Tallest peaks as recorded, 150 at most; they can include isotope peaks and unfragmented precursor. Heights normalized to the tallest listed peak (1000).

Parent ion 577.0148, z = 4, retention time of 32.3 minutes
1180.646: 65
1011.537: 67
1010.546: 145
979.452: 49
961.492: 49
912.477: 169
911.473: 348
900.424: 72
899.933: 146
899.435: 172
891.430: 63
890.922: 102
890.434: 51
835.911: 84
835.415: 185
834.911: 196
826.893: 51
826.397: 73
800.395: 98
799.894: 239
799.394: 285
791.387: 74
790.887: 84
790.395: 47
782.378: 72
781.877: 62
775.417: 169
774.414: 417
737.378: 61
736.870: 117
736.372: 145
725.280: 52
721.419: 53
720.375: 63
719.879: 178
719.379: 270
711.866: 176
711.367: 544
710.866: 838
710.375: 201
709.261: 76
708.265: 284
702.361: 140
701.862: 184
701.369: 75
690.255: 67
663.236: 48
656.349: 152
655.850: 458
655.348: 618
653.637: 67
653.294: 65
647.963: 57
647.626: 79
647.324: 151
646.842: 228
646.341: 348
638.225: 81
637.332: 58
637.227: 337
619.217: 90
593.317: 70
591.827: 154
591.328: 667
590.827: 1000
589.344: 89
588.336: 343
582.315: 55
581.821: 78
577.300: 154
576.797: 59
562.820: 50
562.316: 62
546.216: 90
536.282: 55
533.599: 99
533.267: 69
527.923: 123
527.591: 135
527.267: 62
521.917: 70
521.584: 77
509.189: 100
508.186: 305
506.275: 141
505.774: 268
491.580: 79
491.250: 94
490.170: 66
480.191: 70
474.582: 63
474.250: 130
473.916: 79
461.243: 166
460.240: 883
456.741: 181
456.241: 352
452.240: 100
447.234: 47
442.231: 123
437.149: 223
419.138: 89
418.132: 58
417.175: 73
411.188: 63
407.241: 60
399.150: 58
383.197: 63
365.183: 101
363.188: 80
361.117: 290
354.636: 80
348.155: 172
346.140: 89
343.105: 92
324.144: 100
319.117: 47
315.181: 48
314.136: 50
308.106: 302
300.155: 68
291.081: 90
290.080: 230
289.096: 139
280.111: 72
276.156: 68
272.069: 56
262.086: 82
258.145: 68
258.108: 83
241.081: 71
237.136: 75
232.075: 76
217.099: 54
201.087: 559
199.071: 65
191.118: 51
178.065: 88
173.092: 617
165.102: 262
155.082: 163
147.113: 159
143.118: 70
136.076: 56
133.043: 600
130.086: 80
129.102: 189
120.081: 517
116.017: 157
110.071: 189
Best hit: AEFC(+57.02)EAC(+57.02)QEGIVHWKPSEK
P(correct): 0.99
Modified residues: carbamidomethylation on C4 and carbamidomethylation on C7 | Chemical formula: C100H149N27O32S2 | Precursor error: -0.1 ppm | Bond coverage: 17 of 18 | Residues the ladder does not order: A1-E2
Identified fragments: [(110.071, "Imm-H"), (120.081, "Imm-F"), (129.102, "y1-H2O"), (130.086, "y1-NH3"), (133.043, "Imm-C(cam)"), (147.113, "y1"), (173.092, "a2"), (201.087, "b2"), (232.075, "internal-AC(+57.02)"), (237.136, "internal-VH"), (258.108, "internal-QE"), (258.145, "y2-H2O"), (262.086, "internal-C(+57.02)E-CO"), (272.069, "internal-C(+57.02)E-H2O"), (276.156, "y2"), (280.111, "internal-FC(+57.02)-CO"), (289.096, "internal-C(+57.02)Q"), (290.080, "internal-C(+57.02)E"), (291.081, "internal-C(+57.02)E+i"), (300.155, "internal-EGI"), (308.106, "internal-FC(+57.02)"), (314.136, "internal-PSE"), (315.181, "internal-WK"), (324.144, "internal-HW"), (343.105, "internal-C(+57.02)EA-H2O"), (348.155, "b3"), (361.117, "internal-C(+57.02)EA"), (363.188, "y3"), (407.241, "internal-GIVH"), (419.138, "internal-EFC(+57.02)-H2O"), (437.149, "internal-EFC(+57.02)"), (442.231, "y4-H2O"), (447.234, "y7-H2O²⁺"), (452.240, "internal-HWK"), (456.241, "y7²⁺"), (456.741, "y7²⁺+i"), (460.240, "y4"), (461.243, "y4+i"), (480.191, "a4"), (490.170, "b4-H2O"), (505.774, "y8²⁺"), (506.275, "y8²⁺+i"), (508.186, "b4"), (509.189, "b4+i"), (533.267, "y13³⁺"), (533.599, "y13³⁺+i"), (562.316, "y9²⁺"), (562.820, "y9²⁺+i"), (581.821, "y10-H2O²⁺"), (582.315, "y10-NH3²⁺"), (588.336, "y5"), (589.344, "y5+i"), (590.827, "y10²⁺"), (591.328, "y10²⁺+i"), (591.827, "y10²⁺+2i"), (619.217, "b5-H2O"), (637.227, "b5"), (638.225, "b5+i"), (646.341, "y11-H2O²⁺"), (646.842, "y11-H2O²⁺+i"), (655.348, "y11²⁺"), (655.850, "y11²⁺+i"), (656.349, "y11²⁺+2i"), (690.255, "b6-H2O"), (708.265, "b6"), (710.375, "y12-H2O²⁺"), (710.866, "y12-NH3²⁺"), (711.367, "y12-NH3²⁺+i"), (711.866, "y12-NH3²⁺+2i"), (719.379, "y12²⁺"), (719.879, "y12²⁺+i"), (720.375, "y12²⁺+2i"), (774.414, "y6"), (775.417, "y6+i"), (790.395, "y13-H2O²⁺"), (790.887, "y13-NH3²⁺"), (791.387, "y13-NH3²⁺+i"), (799.394, "y13²⁺"), (799.894, "y13²⁺+i"), (800.395, "y13²⁺+2i"), (826.397, "y14-NH3²⁺"), (826.893, "y14-NH3²⁺+i"), (834.911, "y14²⁺"), (835.415, "y14²⁺+i"), (835.911, "y14²⁺+2i"), (890.434, "y15-H2O²⁺"), (890.922, "y15-NH3²⁺"), (891.430, "y15-NH3²⁺+i"), (899.435, "y15²⁺"), (899.933, "y15²⁺+i"), (911.473, "y7"), (912.477, "y7+i"), (979.452, "y16²⁺"), (1010.546, "y8"), (1180.646, "y10")]

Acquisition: Conditions of this sample: run type: standard. Fragmentation technique: HCD. Sample: chemically synthesised peptides.